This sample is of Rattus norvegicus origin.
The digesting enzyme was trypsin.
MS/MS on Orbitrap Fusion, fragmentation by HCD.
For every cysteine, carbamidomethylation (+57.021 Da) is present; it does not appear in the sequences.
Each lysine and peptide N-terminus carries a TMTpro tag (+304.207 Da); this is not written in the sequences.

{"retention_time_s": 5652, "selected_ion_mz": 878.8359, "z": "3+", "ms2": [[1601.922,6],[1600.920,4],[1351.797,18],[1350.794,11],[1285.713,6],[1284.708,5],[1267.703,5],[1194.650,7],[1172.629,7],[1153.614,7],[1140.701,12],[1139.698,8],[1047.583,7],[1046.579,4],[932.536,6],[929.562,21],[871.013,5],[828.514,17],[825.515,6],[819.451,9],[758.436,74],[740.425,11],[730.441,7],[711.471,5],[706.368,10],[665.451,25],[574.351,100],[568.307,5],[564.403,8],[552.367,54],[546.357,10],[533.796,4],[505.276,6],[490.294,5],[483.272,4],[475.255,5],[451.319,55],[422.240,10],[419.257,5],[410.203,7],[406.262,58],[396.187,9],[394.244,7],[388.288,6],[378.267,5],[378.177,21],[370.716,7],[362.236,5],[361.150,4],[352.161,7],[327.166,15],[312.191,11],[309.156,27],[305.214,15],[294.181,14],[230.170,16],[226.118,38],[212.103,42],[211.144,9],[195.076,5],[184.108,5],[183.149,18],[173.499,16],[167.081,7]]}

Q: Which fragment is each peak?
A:
b3+	574.351
b5+	758.436
b1+	406.262
y1+	451.319
y2+	552.367
internal PN	212.103
internal PQ	226.118
internal PNP	309.156
y3+	665.451
y5+	929.562
y9+ M+1	1351.797
internal IP-CO	183.149
y4+	828.514
internal PQT	327.166
intact tag	305.214
internal PIT-H2O	294.181
b5-H2O+	740.425
y9+	1350.794
internal PIT	312.191
a3+	546.357
internal IPNP	422.240
internal IP	211.144
y7+	1139.698
internal PSPQ	410.203
b9-H2O+	1153.614
a5+	730.441
b10+ M+1	1285.713
internal PN-CO	184.108
internal PITY	475.255
b10+	1284.708
a1+	378.267

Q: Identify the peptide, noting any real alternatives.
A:
1) TPAPSPQTSIPNPITYLTK (firm)

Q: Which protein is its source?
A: NADH dehydrogenase [ubiquinone] 1 beta subcomplex subunit 10 (Ndufb10, A6HCX0), residues 17 to 35.

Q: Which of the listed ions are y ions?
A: y1, y2, y3, y4, y5, y7 and y9.

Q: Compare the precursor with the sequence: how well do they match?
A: We calculate m/z 878.8381, so the error is -2.5 ppm.